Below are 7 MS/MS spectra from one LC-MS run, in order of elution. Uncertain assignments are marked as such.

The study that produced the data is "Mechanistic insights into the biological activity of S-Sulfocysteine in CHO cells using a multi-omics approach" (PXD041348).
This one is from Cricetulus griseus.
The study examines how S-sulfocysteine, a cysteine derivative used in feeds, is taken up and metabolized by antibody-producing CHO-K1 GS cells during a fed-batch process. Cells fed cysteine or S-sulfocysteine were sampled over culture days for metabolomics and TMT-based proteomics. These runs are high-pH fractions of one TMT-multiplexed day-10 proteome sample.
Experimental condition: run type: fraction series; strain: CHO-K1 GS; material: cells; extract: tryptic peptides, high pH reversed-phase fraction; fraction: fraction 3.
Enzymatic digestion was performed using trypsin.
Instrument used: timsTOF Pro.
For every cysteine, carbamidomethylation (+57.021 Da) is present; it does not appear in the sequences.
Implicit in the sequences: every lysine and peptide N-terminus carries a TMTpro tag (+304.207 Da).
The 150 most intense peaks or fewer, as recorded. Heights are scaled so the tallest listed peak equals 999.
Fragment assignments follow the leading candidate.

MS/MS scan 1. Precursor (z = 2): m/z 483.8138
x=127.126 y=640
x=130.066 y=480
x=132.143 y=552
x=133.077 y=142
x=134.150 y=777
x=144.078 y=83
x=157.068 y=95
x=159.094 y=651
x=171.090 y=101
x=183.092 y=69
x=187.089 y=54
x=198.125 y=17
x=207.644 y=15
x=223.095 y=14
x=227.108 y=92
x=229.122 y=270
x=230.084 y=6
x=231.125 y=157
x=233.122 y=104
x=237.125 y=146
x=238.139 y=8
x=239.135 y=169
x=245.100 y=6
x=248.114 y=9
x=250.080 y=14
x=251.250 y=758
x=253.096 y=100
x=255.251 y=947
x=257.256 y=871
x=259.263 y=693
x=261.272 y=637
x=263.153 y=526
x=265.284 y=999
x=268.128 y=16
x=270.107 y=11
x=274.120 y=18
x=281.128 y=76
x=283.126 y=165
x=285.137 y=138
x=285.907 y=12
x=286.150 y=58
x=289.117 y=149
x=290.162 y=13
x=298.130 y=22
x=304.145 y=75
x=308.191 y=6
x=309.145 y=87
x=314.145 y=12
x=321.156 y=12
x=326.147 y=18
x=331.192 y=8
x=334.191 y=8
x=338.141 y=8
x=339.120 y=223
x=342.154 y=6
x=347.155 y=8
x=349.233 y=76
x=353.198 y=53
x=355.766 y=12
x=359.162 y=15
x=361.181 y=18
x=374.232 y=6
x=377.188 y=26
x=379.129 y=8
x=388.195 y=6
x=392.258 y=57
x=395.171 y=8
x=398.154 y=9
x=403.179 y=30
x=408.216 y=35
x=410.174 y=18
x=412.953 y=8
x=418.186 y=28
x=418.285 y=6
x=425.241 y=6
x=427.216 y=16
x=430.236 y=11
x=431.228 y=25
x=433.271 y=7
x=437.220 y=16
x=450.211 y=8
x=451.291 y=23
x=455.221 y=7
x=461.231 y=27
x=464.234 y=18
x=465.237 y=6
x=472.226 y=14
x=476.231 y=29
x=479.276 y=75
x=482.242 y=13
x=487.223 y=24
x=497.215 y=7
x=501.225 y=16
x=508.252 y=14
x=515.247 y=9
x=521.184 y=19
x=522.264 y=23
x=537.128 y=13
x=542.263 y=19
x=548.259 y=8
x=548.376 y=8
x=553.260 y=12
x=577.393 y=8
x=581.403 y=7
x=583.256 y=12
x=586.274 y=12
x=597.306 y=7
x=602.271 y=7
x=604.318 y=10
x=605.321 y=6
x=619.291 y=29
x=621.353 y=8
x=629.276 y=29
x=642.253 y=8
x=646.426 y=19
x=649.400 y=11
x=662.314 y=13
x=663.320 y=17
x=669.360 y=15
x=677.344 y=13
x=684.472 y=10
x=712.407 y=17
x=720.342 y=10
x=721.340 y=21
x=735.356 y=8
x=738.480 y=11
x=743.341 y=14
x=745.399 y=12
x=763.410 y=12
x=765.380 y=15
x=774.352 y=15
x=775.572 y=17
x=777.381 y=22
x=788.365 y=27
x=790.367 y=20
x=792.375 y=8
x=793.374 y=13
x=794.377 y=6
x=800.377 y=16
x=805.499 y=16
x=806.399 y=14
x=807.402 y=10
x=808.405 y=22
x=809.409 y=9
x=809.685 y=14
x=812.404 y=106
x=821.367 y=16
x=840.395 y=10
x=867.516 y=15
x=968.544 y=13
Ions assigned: no ion series assigned
Proposed peptide: no peptide assigned

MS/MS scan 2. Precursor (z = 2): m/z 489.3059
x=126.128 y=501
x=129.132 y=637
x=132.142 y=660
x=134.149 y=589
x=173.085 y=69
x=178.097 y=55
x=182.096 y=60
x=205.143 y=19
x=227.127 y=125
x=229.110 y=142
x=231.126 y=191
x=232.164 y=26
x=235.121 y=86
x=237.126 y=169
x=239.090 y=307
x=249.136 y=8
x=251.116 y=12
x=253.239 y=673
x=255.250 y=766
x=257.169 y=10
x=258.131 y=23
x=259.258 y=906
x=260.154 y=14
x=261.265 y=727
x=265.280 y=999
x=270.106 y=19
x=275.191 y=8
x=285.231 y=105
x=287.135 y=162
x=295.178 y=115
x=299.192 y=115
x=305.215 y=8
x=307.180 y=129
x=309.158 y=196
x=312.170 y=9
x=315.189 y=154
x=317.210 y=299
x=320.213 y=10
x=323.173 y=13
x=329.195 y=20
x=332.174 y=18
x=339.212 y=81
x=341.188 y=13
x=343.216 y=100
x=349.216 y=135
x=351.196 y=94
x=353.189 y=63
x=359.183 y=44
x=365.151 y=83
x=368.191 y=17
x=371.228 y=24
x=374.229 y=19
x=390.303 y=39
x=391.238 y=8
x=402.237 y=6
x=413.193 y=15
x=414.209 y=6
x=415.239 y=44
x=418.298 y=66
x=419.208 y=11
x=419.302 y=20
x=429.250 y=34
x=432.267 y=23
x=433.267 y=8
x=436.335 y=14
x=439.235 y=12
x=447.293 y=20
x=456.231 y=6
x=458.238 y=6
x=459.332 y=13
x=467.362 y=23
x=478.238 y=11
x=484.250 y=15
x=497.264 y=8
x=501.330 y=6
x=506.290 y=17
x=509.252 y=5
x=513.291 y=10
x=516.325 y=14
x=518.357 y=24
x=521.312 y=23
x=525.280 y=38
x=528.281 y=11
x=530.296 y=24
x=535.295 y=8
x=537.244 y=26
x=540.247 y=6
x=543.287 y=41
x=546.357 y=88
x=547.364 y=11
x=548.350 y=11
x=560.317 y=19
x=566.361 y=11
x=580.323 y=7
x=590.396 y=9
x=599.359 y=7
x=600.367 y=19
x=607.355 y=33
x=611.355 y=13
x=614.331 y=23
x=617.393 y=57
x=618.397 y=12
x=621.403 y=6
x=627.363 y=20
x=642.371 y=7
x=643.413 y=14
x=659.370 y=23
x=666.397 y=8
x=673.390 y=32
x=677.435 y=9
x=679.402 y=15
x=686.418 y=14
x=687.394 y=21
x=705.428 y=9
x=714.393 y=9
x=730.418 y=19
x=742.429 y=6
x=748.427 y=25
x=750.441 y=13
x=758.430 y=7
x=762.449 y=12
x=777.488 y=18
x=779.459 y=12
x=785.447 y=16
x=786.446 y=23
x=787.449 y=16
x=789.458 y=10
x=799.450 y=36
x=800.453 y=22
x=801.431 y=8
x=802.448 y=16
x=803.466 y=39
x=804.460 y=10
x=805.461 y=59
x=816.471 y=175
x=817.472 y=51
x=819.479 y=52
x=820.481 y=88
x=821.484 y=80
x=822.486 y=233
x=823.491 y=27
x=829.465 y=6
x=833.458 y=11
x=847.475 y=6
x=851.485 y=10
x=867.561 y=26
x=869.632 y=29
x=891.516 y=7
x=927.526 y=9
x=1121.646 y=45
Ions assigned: no ion series assigned
Proposed peptide: unidentified

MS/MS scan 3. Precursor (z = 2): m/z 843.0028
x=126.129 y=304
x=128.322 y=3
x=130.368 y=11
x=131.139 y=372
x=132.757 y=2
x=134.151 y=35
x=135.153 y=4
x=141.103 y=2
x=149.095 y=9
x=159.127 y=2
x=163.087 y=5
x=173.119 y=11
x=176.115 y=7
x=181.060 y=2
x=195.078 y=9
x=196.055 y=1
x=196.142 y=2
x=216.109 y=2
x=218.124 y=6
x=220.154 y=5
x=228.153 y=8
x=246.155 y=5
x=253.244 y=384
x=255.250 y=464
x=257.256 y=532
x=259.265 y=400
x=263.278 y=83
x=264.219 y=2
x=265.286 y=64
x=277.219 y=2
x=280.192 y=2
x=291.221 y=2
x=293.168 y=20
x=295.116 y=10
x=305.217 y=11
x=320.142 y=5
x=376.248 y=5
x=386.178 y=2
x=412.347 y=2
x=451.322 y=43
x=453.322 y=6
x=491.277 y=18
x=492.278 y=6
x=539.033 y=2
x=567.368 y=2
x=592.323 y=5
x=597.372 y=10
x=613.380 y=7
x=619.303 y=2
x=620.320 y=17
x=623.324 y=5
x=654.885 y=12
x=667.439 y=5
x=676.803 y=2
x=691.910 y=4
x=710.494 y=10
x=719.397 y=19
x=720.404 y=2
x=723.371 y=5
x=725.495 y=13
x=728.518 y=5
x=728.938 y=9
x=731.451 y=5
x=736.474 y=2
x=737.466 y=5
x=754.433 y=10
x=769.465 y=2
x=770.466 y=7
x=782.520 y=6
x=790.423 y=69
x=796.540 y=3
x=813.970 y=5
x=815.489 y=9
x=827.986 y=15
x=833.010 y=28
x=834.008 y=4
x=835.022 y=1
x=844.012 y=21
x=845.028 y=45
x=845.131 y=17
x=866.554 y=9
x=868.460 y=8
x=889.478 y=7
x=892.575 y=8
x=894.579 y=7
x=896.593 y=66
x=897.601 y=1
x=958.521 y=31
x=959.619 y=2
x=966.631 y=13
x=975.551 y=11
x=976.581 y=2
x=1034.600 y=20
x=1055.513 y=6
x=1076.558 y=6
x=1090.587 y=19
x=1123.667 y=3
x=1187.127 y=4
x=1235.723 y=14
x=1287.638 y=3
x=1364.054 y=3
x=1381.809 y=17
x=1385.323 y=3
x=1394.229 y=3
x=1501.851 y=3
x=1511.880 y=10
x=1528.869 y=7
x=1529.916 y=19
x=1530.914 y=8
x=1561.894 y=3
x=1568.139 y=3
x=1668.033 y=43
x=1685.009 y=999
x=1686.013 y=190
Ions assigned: no ion series assigned
Proposed peptide: unidentified

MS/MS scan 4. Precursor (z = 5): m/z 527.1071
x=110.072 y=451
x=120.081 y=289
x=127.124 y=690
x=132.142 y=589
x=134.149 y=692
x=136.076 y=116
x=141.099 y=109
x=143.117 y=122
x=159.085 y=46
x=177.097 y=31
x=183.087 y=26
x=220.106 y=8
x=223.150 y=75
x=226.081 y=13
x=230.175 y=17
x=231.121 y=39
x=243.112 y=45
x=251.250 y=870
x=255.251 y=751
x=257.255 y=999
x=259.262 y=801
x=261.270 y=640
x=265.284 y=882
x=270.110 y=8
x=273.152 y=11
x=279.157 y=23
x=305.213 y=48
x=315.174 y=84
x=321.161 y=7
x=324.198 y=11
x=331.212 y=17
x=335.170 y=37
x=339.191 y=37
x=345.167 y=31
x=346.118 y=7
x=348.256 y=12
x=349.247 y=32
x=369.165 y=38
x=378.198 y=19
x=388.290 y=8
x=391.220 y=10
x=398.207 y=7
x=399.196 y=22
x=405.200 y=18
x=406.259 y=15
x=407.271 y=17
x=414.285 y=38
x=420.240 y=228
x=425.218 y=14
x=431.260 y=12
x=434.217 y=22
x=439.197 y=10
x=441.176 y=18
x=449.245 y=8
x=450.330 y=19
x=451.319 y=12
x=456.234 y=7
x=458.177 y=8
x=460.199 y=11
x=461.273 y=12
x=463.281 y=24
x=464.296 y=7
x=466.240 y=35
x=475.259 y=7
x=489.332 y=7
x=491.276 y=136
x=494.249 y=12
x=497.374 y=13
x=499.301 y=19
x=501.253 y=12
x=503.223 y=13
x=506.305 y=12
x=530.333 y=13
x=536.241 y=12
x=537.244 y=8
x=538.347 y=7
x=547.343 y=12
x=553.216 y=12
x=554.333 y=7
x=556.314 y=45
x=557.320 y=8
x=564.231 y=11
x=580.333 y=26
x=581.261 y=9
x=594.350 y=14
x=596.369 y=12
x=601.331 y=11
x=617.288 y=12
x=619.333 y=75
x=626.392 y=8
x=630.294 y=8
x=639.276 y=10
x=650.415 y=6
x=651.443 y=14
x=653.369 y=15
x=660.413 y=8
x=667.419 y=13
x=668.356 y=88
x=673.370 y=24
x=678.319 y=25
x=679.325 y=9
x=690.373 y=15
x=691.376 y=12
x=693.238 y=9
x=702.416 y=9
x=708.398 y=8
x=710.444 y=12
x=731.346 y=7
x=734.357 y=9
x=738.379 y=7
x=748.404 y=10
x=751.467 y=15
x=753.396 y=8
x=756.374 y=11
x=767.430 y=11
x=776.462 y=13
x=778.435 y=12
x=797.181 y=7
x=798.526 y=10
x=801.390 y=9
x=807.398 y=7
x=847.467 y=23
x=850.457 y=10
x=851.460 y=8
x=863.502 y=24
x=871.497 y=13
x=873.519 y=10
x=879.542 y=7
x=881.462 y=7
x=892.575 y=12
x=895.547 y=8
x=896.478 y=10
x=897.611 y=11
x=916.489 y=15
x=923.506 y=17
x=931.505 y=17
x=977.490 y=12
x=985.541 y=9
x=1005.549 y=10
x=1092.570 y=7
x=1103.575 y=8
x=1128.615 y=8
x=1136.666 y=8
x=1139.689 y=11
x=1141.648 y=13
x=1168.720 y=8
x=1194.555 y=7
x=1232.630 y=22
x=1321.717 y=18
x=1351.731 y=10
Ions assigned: no ion series assigned
Proposed peptide: none found

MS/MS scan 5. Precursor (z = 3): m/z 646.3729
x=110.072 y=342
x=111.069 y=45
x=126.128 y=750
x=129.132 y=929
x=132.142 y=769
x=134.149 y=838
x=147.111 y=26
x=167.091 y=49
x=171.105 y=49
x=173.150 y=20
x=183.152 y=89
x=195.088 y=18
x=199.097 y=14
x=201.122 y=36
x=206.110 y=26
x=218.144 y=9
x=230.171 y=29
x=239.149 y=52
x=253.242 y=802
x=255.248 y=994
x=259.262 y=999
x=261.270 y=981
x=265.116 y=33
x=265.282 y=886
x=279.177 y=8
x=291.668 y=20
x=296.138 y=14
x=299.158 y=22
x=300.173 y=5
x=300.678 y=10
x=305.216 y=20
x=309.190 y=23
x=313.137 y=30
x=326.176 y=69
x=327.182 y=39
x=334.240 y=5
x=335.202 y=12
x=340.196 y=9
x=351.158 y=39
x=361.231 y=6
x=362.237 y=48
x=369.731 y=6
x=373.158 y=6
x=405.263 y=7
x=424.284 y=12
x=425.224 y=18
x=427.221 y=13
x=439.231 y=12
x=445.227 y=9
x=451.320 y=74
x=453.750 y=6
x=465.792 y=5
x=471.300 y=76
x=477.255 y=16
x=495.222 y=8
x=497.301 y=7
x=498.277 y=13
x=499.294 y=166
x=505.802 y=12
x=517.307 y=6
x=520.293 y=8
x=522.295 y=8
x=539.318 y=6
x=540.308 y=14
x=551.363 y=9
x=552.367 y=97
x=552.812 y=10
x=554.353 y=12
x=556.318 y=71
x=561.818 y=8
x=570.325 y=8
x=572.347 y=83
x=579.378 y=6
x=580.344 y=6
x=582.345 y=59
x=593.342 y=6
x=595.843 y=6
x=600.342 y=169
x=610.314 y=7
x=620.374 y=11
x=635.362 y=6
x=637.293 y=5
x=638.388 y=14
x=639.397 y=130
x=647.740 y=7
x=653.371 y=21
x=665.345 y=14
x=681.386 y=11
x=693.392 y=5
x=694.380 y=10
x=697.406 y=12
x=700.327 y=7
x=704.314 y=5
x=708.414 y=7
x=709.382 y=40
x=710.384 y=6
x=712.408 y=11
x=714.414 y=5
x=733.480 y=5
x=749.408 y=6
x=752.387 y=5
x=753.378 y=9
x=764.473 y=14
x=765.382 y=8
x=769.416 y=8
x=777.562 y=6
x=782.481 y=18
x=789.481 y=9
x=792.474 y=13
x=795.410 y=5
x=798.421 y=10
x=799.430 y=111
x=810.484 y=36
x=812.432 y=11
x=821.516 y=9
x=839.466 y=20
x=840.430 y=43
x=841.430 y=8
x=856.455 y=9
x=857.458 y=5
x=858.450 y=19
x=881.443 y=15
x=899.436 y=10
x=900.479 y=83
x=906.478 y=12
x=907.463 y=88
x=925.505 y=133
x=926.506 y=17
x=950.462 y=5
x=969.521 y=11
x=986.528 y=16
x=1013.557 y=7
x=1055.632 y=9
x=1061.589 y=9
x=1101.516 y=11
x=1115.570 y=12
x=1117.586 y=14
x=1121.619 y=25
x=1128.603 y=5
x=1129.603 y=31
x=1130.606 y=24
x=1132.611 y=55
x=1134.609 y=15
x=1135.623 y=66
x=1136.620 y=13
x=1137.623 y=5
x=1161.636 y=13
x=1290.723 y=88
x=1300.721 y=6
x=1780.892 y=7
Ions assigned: no ion series assigned
Proposed peptide: no peptide assigned
Seems to contain ions of: GHTPLDLTCSTK (3+), giving y1 451.320, b2 499.294, y2 552.367, b3 600.342, y3 639.397, y4 799.430, b5 810.484, y5 900.479, b6 925.505, y6 1013.557

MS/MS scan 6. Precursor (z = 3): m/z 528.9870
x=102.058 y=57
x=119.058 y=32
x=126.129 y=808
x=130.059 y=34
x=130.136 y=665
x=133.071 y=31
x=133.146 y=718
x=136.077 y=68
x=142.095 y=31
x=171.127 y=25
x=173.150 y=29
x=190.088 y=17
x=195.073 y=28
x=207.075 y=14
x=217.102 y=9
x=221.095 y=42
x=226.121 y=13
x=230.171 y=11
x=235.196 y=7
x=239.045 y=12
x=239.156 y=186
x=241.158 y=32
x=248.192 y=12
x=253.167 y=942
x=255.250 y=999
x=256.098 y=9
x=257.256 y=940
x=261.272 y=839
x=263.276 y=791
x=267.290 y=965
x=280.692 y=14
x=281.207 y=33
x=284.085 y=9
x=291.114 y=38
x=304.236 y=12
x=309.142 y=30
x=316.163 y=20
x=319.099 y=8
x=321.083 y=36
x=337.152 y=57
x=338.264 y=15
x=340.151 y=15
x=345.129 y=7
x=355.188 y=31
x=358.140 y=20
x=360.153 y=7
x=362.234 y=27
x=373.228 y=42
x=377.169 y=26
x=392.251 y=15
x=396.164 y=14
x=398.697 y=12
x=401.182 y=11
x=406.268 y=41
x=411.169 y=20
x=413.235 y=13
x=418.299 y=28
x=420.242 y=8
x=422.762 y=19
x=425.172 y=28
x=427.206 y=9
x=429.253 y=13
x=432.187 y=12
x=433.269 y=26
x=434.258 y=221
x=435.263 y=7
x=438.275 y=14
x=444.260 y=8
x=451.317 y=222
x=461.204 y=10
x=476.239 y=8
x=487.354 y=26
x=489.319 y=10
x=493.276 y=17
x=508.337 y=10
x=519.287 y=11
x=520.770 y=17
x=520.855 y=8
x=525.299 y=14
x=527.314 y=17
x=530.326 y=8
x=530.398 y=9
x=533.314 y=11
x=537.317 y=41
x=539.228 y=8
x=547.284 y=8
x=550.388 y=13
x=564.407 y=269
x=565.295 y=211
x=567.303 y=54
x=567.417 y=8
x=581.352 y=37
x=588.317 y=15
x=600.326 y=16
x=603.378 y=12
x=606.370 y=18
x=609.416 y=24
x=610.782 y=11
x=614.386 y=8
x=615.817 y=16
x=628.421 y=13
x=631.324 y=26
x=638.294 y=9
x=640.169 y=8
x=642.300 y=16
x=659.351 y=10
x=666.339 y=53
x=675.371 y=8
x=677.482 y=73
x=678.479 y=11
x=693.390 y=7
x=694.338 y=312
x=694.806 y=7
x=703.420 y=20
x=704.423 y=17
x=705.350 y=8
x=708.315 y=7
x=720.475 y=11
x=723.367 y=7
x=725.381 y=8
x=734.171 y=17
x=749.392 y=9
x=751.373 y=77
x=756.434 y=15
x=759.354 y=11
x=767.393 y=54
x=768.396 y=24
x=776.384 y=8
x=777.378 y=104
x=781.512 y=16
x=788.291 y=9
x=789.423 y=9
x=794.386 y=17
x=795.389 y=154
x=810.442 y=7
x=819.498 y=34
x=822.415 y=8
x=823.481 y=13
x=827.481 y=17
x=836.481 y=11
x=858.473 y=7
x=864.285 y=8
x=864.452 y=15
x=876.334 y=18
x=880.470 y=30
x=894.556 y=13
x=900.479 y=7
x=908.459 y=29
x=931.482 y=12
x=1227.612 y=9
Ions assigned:
* 126.129 = reporter
* 133.146 = reporter
* 130.136 = reporter
* 694.338 = b3
* 564.407 = y2
* 451.317 = y1
* 434.258 = b1
* 565.295 = b2
* 795.389 = b4
* 777.378 = b4-H2O
* 677.482 = y3
* 767.393 = a4
* 666.339 = a3
* 406.268 = a1
* 880.470 = a5
* 908.459 = b5
* 768.396 = a4 M+1
* 678.479 = y3 M+1
* 547.284 = b2-H2O
* 435.263 = b1 M+1
Proposed peptide: EMETLILK
How sure: 0.90
Could also be: none in contention

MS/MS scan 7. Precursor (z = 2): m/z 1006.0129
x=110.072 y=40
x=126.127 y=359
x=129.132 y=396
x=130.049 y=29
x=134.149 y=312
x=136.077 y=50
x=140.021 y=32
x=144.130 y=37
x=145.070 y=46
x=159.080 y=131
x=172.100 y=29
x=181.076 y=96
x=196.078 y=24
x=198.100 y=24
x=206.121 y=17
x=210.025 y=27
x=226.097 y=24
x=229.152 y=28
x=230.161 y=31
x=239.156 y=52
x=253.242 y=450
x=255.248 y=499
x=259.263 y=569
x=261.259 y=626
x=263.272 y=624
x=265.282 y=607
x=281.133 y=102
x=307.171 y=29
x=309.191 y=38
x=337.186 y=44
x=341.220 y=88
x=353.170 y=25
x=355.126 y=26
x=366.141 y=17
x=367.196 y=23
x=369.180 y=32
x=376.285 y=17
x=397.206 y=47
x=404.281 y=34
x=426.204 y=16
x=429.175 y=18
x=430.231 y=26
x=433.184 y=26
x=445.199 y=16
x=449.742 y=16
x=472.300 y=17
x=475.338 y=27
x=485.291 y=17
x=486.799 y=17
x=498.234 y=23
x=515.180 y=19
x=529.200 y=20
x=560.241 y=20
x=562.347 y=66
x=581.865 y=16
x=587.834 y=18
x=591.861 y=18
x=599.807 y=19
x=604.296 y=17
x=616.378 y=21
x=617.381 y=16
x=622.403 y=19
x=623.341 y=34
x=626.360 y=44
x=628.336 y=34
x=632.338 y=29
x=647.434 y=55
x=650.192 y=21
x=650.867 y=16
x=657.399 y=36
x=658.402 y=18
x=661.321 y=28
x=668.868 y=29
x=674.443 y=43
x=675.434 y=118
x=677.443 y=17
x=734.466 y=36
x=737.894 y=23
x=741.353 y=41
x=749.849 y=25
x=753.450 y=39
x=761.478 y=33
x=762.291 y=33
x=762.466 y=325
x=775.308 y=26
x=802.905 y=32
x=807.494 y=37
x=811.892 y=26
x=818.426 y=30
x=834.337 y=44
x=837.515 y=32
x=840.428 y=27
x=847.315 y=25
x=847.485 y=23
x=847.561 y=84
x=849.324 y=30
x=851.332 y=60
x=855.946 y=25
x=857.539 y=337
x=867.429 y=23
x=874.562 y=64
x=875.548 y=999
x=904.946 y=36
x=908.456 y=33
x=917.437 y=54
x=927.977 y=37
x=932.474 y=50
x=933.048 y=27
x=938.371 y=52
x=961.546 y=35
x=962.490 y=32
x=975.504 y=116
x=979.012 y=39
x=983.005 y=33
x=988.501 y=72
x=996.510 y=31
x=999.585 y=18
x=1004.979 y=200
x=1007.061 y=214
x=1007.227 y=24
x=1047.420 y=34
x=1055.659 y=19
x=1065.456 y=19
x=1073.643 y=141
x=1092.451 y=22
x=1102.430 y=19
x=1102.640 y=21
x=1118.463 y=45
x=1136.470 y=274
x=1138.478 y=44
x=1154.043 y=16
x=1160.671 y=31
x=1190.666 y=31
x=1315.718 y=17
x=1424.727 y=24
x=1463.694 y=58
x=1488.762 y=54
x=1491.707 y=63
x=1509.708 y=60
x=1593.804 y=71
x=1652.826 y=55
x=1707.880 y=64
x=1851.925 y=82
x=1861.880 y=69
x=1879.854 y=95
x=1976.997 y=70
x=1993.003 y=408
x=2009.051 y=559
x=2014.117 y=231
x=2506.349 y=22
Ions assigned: no ion series assigned
Proposed peptide: no reliable match